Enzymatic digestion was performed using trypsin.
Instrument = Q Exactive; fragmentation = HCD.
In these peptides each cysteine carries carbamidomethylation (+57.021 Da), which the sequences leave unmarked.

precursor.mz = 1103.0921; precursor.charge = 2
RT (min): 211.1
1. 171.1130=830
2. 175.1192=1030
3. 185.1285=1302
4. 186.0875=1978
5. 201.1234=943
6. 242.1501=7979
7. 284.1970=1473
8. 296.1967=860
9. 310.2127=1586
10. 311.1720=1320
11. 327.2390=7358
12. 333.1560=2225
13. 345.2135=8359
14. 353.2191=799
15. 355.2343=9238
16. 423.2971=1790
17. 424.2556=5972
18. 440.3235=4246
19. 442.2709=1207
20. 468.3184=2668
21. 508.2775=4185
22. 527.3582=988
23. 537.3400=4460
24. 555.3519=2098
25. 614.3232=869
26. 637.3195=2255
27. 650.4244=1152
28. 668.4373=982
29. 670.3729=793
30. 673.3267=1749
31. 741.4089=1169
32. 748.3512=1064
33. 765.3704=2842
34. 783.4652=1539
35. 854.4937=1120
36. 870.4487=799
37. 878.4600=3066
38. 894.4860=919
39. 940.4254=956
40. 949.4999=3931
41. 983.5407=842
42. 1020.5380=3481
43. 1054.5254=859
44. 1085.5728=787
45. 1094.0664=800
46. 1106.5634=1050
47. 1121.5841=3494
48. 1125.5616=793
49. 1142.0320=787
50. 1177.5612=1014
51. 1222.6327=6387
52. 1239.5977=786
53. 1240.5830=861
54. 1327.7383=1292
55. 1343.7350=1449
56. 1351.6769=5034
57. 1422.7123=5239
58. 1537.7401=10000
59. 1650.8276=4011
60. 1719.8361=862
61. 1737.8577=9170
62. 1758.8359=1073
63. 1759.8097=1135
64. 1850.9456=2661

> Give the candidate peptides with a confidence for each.
LAGLLSLDAETTAALQEYPTK
Confidence: firm

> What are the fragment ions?
171.11 GL internal; 185.13 b2; 201.12 LS internal; 242.15 b3; 284.20 GLL internal; 327.24 a4; 345.21 y3; 355.23 b4; 440.32 a5; 468.32 b5; 508.28 y4; 527.36 a6; 537.34 b6-H2O; 555.35 b6; 637.32 y5; 650.42 b7-H2O; 668.44 b7; 748.35 y6-NH3; 783.47 b8; 854.49 b9; 878.46 y7; 949.50 y8; 983.54 b10; 1020.54 y9; 1121.58 y10; 1222.63 y11; 1351.68 y12; 1422.71 y13; 1537.74 y14; 1650.83 y15; 1719.84 y16-H2O; 1737.86 y16; 1850.95 y17